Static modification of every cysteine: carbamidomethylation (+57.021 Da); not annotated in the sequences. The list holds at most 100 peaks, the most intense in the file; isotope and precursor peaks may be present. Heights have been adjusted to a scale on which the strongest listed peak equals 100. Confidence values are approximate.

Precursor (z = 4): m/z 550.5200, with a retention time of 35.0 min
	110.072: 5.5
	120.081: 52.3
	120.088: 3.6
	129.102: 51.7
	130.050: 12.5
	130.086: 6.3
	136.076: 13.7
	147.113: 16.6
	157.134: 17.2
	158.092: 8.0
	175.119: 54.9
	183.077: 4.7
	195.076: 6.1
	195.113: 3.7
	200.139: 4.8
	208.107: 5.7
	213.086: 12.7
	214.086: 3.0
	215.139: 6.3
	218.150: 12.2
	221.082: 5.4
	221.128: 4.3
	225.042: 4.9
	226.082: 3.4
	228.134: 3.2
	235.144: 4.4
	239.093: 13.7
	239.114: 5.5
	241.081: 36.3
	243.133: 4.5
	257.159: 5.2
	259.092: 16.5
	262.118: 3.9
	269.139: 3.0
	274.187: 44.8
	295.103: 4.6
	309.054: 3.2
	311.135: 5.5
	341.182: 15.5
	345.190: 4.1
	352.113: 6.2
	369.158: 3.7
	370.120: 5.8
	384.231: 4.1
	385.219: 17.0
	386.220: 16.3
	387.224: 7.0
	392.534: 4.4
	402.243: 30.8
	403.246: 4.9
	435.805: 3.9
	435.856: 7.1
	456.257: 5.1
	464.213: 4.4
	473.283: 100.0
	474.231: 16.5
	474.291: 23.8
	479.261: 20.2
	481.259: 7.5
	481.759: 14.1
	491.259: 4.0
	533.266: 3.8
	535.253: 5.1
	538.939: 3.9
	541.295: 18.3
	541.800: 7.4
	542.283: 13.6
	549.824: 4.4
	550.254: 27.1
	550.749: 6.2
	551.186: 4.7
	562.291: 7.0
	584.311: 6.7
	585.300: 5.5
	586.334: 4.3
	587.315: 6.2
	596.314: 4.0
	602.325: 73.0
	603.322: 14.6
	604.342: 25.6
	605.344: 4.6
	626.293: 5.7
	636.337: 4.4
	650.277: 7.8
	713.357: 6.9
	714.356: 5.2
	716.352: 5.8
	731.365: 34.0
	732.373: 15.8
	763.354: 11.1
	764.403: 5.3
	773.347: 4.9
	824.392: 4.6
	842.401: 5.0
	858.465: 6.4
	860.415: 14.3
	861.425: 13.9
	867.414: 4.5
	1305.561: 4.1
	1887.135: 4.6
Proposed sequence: KTFNIKNDFTEEEEAQVR via the M+1 peak - leaning; or KTFNIKN(deam)DFTEEEEAQVR - doubtful
Species: Homo sapiens | Measured neutral mass: 2198.051 Da (M+1 peak)
Fragment ions (first sequence): [(120.08, "Imm-F"), (158.09, "y1-NH3"), (175.12, "y1"), (200.14, "internal NI-CO"), (228.13, "internal NI"), (241.08, "internal EE-H2O"), (257.16, "y2-NH3"), (259.09, "internal EE"), (262.12, "internal FN"), (274.19, "y2"), (385.22, "y3-NH3"), (402.24, "y3"), (403.25, "y3 iso1"), (456.26, "y4-NH3"), (473.28, "y4"), (474.23, "b4-NH3"), (481.26, "b8(2+)"), (481.76, "b8(2+) iso1"), (491.26, "b4"), (584.31, "y5-H2O"), (585.30, "y5-NH3"), (586.33, "b5-H2O"), (587.32, "b5-NH3"), (596.31, "b10-H2O(2+)"), (602.33, "y5"), (604.34, "b5"), (605.34, "b5 iso1"), (713.36, "y6-H2O"), (714.36, "y6-H2O iso1"), (731.37, "y6"), (732.37, "y6 iso1"), (842.40, "y7-H2O"), (860.42, "y7"), (861.43, "y7 iso1")]

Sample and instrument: The sample was taken from Homo sapiens. The peptides come from proteins digested with trypsin. Ion dissociation was performed by HCD.